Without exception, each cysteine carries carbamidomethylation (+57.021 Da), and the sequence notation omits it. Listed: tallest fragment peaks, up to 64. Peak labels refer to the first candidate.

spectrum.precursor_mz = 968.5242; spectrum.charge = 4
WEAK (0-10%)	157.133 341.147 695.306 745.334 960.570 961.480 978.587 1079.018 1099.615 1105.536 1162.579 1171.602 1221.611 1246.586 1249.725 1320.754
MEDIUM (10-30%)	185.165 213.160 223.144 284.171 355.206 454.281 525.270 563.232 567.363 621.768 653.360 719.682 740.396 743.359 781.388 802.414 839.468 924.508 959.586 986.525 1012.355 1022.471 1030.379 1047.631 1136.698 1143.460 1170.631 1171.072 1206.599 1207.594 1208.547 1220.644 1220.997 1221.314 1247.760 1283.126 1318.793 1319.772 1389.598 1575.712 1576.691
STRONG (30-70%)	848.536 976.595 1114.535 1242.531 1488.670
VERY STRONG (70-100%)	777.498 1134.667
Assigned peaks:
284.17	y2
355.21	y3
454.28	y4
567.36	y5
777.50	y7
848.54	y8
976.60	y9
1047.63	y10
1134.67	y11
1247.76	y12
1318.79	y13
213.16	b2
1242.53	b11
1249.73	y24-H2O²⁺
185.17	a2
341.15	int. PDQ
525.27	int. PDQLA
Peptide matches:
* VLPPEQCDSESLVFVSKPDQLALAISAQAPIIVAHK: 0.90
Mods: only the fixed ones | Elemental formula: C174H284N44O53S | Error: +2.0 ppm | Intensity explained: 44% | Cleavages seen: 13 of 35 | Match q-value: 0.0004 | Source protein: UDP-3-O-acylglucosamine N-acyltransferase (lpxD, Q6MPA8) | Residues: 36-71 | Taxon: Bdellovibrio bacteriovorus | Measured neutral mass: 3870.068 Da | Residues whose order the peaks leave open: V1-L2, P3-S11, L12-L23, P30-I31, H35-K36

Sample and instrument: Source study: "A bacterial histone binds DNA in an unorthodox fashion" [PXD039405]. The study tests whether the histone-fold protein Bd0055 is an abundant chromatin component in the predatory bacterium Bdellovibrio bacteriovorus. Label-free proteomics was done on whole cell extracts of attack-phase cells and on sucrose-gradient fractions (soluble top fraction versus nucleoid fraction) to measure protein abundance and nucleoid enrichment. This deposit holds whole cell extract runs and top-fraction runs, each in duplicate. Conditions of this sample: organism: Bdellovibrio bacteriovorus; material: cells; extract: whole cell extract; method: Q Exactive, HCD, 120 min gradient. The digest was prepared with trypsin. Fragmentation used: HCD.